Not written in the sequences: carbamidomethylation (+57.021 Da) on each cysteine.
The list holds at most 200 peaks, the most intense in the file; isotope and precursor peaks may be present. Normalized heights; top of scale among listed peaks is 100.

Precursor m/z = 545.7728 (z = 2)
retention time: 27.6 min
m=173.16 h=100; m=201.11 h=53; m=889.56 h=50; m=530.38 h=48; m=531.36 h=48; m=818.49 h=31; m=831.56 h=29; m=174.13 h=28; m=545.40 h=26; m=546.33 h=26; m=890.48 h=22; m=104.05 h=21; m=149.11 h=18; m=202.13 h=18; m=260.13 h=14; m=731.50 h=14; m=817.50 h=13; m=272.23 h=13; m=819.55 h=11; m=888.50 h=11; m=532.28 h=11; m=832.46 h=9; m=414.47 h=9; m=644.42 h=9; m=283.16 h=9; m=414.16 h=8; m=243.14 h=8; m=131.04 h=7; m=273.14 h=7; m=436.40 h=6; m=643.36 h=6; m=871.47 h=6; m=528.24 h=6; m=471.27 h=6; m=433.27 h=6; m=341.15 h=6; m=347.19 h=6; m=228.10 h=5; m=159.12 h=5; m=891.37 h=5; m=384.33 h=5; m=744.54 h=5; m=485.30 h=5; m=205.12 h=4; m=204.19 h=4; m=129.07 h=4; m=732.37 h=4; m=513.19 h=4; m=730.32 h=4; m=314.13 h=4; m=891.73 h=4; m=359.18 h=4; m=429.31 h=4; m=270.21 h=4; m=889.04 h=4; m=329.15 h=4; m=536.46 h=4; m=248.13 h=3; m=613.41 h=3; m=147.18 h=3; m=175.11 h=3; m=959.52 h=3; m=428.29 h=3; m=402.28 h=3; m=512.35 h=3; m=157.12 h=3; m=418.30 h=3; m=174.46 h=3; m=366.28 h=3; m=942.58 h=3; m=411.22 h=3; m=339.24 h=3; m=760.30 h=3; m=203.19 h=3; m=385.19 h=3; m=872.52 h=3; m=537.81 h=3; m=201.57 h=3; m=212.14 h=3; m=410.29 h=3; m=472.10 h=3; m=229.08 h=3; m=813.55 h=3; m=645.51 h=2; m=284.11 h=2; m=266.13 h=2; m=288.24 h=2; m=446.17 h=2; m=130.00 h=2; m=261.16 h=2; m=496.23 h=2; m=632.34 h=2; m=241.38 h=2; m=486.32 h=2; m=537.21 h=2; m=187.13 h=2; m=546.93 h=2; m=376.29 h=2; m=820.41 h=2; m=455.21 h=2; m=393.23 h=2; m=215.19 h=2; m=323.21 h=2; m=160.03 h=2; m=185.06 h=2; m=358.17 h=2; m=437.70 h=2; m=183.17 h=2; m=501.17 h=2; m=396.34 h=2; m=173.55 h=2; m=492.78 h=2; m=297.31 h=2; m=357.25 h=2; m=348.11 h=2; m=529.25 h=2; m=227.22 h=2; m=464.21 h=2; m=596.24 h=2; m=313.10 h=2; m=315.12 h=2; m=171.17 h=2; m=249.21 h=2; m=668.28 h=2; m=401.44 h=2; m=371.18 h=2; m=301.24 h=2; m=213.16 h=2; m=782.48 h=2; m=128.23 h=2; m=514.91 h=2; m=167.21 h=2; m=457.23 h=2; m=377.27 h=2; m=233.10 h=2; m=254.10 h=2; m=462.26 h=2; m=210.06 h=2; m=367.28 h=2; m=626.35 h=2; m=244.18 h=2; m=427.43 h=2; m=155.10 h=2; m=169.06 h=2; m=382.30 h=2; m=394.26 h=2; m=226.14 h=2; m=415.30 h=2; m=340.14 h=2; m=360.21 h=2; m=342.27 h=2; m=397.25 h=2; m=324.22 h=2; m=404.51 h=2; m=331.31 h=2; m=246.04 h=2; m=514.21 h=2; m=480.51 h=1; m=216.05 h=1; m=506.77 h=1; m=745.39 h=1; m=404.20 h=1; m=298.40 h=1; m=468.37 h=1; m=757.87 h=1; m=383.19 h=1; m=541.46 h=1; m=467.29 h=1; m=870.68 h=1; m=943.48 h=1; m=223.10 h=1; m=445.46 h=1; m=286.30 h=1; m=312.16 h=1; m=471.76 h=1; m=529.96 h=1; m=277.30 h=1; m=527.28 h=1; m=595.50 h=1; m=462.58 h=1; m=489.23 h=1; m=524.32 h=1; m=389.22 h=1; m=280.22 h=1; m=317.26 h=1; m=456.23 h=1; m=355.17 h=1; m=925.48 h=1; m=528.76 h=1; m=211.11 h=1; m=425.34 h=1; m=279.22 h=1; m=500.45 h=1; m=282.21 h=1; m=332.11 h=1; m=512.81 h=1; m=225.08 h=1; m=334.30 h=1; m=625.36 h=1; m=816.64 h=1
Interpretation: MQSMQAPLGK [good]
Molecular formula: C45H79N13O14S2
Theoretical neutral mass: 1089.5311 Da
Bonds covered: 8 of 9
Protein's organism: Mus musculus
Precursor neutral mass: 1089.531 Da
Order not fixed by the main ion series: P7-L8
Labelled peaks: 147.18: y1, 204.19: y2, 243.14: b2-NH3, 260.13: b2, 329.15: b3-H2O, 347.19: b3, 414.47: y4, 415.30: y4 13C, 485.30: y5, 613.41: y6, 744.54: y7, 745.39: y7 13C, 813.55: y8-H2O, 831.56: y8, 832.46: y8 13C, 959.52: y9

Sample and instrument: Biological source: Mus musculus. Nuclear extracts; anti-FLAG IP on Protein G magnetic beads; on-bead reduction, alkylation, trypsin digestion; C18 desalting. nanoLC (50 cm C18, 60 min gradient) on Orbitrap Fusion Lumos, positive DDA, HCD with ion-trap MS2. Sample conditions: strain: embryonic stem cells; material: nuclear extract; genotype: FLAG-BMAL1 expressing; treatment: anti-FLAG immunoprecipitation; extract: anti-FLAG pull-down, on-bead tryptic digest. The peptides result from digestion with trypsin. Fragmentation technique: HCD. Fragment masses are of low resolution, good to about 0.5 m/z.